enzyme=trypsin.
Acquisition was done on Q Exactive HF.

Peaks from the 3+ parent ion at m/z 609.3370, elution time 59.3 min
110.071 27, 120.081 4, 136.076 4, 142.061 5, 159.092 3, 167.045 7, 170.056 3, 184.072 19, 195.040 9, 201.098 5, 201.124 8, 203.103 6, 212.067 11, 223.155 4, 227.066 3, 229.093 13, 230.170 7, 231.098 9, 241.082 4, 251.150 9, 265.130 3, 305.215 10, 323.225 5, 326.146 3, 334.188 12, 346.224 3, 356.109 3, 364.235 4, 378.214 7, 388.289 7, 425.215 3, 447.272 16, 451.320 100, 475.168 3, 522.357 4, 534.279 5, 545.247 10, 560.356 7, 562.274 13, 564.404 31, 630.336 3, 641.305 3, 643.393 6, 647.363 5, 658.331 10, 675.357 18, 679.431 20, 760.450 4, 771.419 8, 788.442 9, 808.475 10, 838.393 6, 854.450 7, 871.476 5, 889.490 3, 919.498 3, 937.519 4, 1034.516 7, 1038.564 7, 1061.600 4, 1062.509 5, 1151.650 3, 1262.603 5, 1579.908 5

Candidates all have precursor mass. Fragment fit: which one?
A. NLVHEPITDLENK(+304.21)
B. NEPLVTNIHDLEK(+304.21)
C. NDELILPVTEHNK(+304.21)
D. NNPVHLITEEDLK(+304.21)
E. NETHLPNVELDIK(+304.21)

D
Series b and y, matched ions: 1 for A, 2 for B, 1 for C, 15 for D and 4 for E.

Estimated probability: 0.99
Assignments:
110.071,imm H
201.098,a2
203.103,internal TE-CO
212.067,b2-NH3
223.155,internal HL-CO
229.093,b2
231.098,internal TE
251.150,internal HL
305.215,whole tag
326.146,b3
334.188,internal PVH
364.235,internal HLI
425.215,b4
447.272,internal PVHL
451.320,y1
475.168,internal TEED
534.279,a5
545.247,b5-NH3
560.356,internal PVHLI
562.274,b5
564.404,y2
647.363,a6
658.331,b6-NH3
675.357,b6
679.431,y3
760.450,a7
771.419,b7-NH3
788.442,b7
808.475,y4
871.476,b8-H2O
889.490,b8
919.498,y5-H2O
937.519,y5
1038.564,y6
1151.650,y7
1262.603,b11
1579.908,y11-H2O